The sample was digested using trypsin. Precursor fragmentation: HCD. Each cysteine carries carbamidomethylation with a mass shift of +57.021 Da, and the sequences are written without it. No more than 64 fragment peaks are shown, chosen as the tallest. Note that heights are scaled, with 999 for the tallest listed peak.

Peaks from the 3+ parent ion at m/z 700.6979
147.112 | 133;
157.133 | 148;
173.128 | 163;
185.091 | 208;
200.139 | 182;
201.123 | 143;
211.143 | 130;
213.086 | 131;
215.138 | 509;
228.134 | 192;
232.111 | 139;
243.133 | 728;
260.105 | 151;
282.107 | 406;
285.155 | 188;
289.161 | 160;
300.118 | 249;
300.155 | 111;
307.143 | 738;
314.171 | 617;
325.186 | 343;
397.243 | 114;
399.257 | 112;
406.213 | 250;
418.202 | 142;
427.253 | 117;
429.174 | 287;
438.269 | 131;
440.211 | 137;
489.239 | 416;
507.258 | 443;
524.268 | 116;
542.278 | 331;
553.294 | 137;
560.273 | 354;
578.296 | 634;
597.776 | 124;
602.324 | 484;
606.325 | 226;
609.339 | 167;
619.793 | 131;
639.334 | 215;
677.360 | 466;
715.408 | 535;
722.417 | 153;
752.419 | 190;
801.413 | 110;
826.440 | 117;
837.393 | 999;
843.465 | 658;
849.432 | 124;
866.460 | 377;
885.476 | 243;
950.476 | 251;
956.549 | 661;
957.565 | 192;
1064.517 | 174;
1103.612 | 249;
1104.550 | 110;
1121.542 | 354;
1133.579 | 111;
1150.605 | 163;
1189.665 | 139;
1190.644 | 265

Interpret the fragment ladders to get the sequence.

For the precursor at m/z 700.6979 in charge state 3+, the neutral mass is 2099.072 Da.

y ladder from the C-terminus, baseline water + proton = 19.018:
y1 147.112: +128.094 = K
y2 307.143: +160.031 = C(+57.02)
y3 406.213: +99.070 = V
y4 507.258: +101.045 = T
y5 578.296: +71.038 = A
y6 677.360: +99.064 = V
y7 837.393: +160.033 = C(+57.02)
y8 950.476: +113.083 = L/I
y9 1064.517: +114.041 = N
y10 1121.542: +57.025 = G
What is left from the last y ion to MH+: 978.54 = a gap, left open

The b-ion series, read from the N-terminus, with a start of 1.007 (one proton):
b2 243.133: +242.126 = a mass that would fit E + L/I, or K + N
b3 314.171: +71.038 = A
b4 427.253: +113.082 = L/I
b5 542.278: +115.025 = D
b6 639.334: +97.056 = P
b7 752.419: +113.085 = L/I
b8 866.460: +114.041 = N
b ion 1150.605: +284.145 = a mass that would fit F + H, or Q + R

From b 866.460, y 1121.542 and the neutral mass: 113.08 = L/I

These singly charged ions give only part of the sequence: <242.126>ALDPLNLGNLCVATVCK. L = Leu or Ile.

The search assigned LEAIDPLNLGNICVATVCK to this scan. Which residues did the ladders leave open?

- LE: calculated 242.127, observed 242.126
Calculated mass 2099.075 Da; observed 2099.072 Da.

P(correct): 0.99
Fragment annotation:
  147.112 y1+ +K
  307.143 y2+ +C
  406.213 y3+ +V
  507.258 y4+ +T
  578.296 y5+ +A
  677.360 y6+ +V
  837.393 y7+ +C
  950.476 y8+ +I
  1064.517 y9+ +N
  1121.542 y10+ +G
  243.133 b2+ +LE
  314.171 b3+ +A
  427.253 b4+ +I
  542.278 b5+ +D
  639.334 b6+ +P
  752.419 b7+ +L
  866.460 b8+ +N
  1150.605 b11+ +LGN
  524.268 b5-H2O+
  849.432 b8-NH3+
  1133.579 b11-NH3+
  215.138 a2+
  399.257 a4+
  173.128 int(TV-CO)
  185.091 int(DP-CO)
  200.139 int(LN-CO)
  201.123 int(TV)
  211.143 int(PL)
  213.086 int(DP)
  228.134 int(LN)
  232.111 int(CV-CO)
  260.105 int(CV)
  285.155 int(NLG)
  300.155 int(AID)
  325.186 int(PLN)
  438.269 int(PLNL)
  440.211 int(DPLN)